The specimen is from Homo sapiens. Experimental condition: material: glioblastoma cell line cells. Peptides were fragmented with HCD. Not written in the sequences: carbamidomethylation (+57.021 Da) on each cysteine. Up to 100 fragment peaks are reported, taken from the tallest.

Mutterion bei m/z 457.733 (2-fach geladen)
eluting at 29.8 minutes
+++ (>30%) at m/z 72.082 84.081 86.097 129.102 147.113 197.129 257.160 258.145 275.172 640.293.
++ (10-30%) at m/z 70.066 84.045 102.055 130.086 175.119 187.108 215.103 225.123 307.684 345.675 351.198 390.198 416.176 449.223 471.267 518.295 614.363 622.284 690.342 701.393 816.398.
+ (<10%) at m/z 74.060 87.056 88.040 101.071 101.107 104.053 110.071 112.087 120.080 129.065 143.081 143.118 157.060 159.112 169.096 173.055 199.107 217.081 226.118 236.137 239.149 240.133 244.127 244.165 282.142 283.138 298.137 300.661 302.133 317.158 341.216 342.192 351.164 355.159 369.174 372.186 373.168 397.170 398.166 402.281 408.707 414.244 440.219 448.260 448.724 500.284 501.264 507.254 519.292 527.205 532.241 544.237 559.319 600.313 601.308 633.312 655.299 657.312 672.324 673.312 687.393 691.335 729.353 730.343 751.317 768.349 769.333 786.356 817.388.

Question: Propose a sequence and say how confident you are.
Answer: [Gln->pyro-Glu]-QIGDKDQK
Estimated probability: 0.99

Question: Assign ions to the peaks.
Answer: 84.045: a1, 84.081: Imm-K-NH3, 86.097: Imm-L/I, 88.040: Imm-D, 101.071: Imm-Q, 101.107: Imm-K, 129.102: y1-H2O, 130.086: y1-NH3, 147.113: y1, 173.055: int. GD, 197.129: a2, 225.123: b2, 244.127: int. DK, 257.160: y2-H2O, 258.145: y2-NH3, 275.172: y2, 282.142: b3, 317.158: y5(2+), 345.675: y6(2+), 369.174: a4, 372.186: y3-H2O, 373.168: y3-NH3, 390.198: y3, 397.170: b4, 416.176: int. GDKD, 448.724: precursor-H2O(2+), 449.223: precursor-NH3(2+), 500.284: y4-H2O, 501.264: y4-NH3, 507.254: b5-H2O, 518.295: y4, 622.284: b6-H2O, 633.312: y5, 640.293: b6, 672.324: y6-H2O, 673.312: y6-NH3, 690.342: y6, 751.317: b7-NH3, 768.349: b7

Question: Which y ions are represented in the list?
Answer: y1, y2, y3, y4, y5 and y6.